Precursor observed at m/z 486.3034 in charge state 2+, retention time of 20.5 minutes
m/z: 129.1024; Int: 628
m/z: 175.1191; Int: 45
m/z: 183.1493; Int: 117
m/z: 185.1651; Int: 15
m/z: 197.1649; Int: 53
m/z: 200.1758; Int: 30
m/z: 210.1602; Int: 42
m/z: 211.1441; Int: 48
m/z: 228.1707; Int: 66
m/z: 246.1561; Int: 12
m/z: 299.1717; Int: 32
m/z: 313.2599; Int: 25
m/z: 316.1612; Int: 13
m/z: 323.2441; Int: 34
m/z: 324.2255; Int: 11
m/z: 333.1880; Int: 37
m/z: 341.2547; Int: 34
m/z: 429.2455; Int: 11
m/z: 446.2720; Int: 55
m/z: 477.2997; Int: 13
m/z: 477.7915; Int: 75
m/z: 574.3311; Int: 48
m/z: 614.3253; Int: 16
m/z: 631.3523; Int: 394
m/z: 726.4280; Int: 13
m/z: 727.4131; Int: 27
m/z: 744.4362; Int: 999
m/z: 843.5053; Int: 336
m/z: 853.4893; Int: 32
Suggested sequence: KVLGQLSAR (confident, 99%)
Mods: none | Chemical formula: C42H78N14O12 | Theoretical neutral mass: 970.5924 Da | Share of listed intensity explained: 74% | Cleavages seen: 8 of 8 | Observed mass: 970.592 Da | Order not shown by the fragments: none
What each peak is:
744.4362	y7
631.3523	y6
843.5053	y8
477.7915	parent-NH3 2+
228.1707	b2
446.2720	y4
574.3311	y5
211.1441	b2-NH3
175.1191	y1
210.1602	b2-H2O
333.1880	y3
341.2547	b3
323.2441	b3-H2O
299.1717	int. LGQ
200.1758	a2
727.4131	y7-NH3
313.2599	a3
614.3253	y6-NH3
726.4280	y7-H2O
316.1612	y3-NH3
477.2997	parent-H2O 2+
246.1561	y2
429.2455	y4-NH3
324.2255	b3-NH3

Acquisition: Recorded for this sample: run type: standard. How were the ions fragmented? By HCD. Origin: chemical peptide synthesis.